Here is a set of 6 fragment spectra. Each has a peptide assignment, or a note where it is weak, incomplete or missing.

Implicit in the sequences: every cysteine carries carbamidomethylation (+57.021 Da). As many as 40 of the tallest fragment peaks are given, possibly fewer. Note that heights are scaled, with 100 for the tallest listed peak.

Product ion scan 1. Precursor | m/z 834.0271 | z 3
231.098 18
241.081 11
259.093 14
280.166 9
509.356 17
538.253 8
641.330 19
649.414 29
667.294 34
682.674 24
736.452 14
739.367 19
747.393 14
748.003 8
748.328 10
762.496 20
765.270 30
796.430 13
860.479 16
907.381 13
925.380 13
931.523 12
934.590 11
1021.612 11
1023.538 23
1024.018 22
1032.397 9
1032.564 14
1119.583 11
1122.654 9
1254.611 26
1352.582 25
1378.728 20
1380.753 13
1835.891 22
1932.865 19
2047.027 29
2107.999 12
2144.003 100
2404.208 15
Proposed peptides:
* EEPLS[Phospho]EEEPCTSTAIAS[Phospho]PEK[Label:2H(4)]K[Label:2H(4)] - 0.99
Matched peaks: 231.098: a2, 241.081: b2-H2O, 259.093: b2, 509.356: y4, 538.253: b5-H3PO4, 649.414: y6-H3PO4, 667.294: b6-H3PO4, 739.367: y13^2, 747.393: y6, 748.003: y19^3, 762.496: y7-H3PO4, 765.270: b6, 860.479: y7, 925.380: b8-H3PO4, 931.523: y8, 934.590: y9-H3PO4, 1021.612: y10-H3PO4, 1032.564: y9, 1119.583: y10, 1122.654: y11-H3PO4, 2144.003: y19-H3PO4

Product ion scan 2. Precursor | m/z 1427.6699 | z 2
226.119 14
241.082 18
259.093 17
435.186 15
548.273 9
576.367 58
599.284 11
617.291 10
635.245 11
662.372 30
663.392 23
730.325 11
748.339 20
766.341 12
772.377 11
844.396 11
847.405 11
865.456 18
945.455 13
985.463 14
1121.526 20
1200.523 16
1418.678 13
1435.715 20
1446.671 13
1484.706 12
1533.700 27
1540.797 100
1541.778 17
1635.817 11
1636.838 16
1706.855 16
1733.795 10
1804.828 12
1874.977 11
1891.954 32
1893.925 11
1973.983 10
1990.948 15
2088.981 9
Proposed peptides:
* SFAELSMVGQASISGSEDITT[Phospho]SPQLSK[Label:2H(4)] - 0.40
* SFAELSMVGQASISGSEDIT[Phospho]TSPQLSK[Label:2H(4)] - 0.25
* SFAELSMVGQASISGSEDITTS[Phospho]PQLSK[Label:2H(4)] - 0.20
The site of the modification is ambiguous.
Matched peaks (top candidate): 226.119: internal-PQ, 435.186: b4, 548.273: b5, 576.367: y5, 617.291: b6-H2O, 663.392: y6, 748.339: b7-H2O, 766.341: b7, 844.396: y7, 847.405: b8-H2O, 945.455: y8, 1121.526: b11, 1418.678: parent-H2O^2, 1435.715: y14-H3PO4, 1446.671: y13, 1533.700: y14, 1635.817: y16-H3PO4, 1706.855: y17-H3PO4, 1733.795: y16, 1804.828: y17, 1891.954: y19-H3PO4, 2088.981: y20

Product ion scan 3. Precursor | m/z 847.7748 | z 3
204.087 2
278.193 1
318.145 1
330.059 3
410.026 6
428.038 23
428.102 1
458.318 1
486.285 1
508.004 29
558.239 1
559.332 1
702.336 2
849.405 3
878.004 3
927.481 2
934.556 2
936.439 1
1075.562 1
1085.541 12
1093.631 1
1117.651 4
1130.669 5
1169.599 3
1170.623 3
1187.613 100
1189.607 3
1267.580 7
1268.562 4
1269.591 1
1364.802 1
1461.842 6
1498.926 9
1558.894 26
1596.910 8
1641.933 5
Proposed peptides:
* GSGGPGYLLT[Phospho]PPPHPDLGAGGLLSVK[Label:2H(4)] - 0.90
Matched peaks: 558.239: b7-H2O, 878.004: y18-H3PO4^2, 934.556: y19-H3PO4^2, 1130.669: y12, 1170.623: y23^2, 1461.842: y15, 1558.894: y16, 1641.933: y17-H3PO4

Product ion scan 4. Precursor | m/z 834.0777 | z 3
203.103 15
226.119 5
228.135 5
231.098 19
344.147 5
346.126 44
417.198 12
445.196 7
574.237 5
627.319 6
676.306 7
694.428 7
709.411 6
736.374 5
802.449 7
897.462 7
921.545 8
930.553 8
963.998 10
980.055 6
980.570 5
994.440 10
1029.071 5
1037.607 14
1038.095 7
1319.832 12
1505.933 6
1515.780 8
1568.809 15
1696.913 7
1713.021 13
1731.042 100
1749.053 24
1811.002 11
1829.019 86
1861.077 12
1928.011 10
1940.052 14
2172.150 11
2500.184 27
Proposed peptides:
* TEDVEPQSVPLLAR[Label:13C(6)]S[Phospho]PS[Phospho]TNR[Label:13C(6)]K[Label:2H(4)] - 0.55
* TEDVEPQSVPLLAR[Label:13C(6)]S[Phospho]PST[Phospho]NR[Label:13C(6)]K[Label:2H(4)] - 0.35
The site of the modification is ambiguous.
Matched peaks (top candidate): 203.103: a2, 231.098: b2, 344.147: internal-EDV, 346.126: b3, 417.198: a4, 445.196: b4, 574.237: b5, 694.428: y6-H3PO4, 709.411: y12-H3PO4^2, 802.449: y14-H3PO4^2, 963.998: y16^2, 1029.071: y18-H3PO4^2, 1515.780: y12, 1829.019: y16-H3PO4, 2172.150: y19-H3PO4

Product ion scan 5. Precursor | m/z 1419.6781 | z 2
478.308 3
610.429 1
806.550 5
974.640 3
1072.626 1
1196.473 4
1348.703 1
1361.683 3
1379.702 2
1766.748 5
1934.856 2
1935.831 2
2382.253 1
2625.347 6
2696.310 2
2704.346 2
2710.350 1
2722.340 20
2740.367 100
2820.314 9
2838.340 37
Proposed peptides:
* DNEER[Label:13C(6)]EQSSDLTPSGDVS[Phospho]PVK[Label:2H(4)]PLSR[Label:13C(6)] - 0.90
Matched peaks: 478.308: y4, 610.429: y5, 806.550: y7, 974.640: y9-H3PO4, 1072.626: y9, 1196.473: b10, 1766.748: b16, 2382.253: y22-H3PO4, 2625.347: y24-H3PO4, 2838.340: parent

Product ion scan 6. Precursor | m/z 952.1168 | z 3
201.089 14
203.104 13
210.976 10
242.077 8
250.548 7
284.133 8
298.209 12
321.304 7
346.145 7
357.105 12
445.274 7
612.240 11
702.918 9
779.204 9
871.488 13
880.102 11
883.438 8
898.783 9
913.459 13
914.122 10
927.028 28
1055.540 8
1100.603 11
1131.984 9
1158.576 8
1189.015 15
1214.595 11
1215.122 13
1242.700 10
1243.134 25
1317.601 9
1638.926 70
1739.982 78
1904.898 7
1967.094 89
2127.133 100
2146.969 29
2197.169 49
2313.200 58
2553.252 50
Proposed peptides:
* TTS[Phospho]GDDACNLTSFR[Label:13C(6)]PATLTVTNFFK[Label:2H(4)] - 0.95
Matched peaks: 203.104: b2, 298.209: y2, 445.274: y3, 702.918: y12^2, 927.028: y16^2, 1055.540: y18-NH3^2, 1214.595: y21^2, 1242.700: y11, 1243.134: y22^2, 1317.601: y23-H2O^2, 1638.926: y14, 1739.982: y15, 1967.094: y17, 2127.133: y18, 2313.200: y20

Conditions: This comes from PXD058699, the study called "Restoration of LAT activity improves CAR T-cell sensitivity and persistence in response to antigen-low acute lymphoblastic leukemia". The sample was obtained from Homo sapiens. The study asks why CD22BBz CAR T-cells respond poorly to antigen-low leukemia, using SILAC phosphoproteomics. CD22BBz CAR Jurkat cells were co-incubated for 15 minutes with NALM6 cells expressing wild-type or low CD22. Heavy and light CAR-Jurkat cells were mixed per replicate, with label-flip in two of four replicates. Digestion was done with trypsin. Spectra were acquired on Q Exactive HF-X. Charge deconvolution was applied to those fragments whose charge was readable.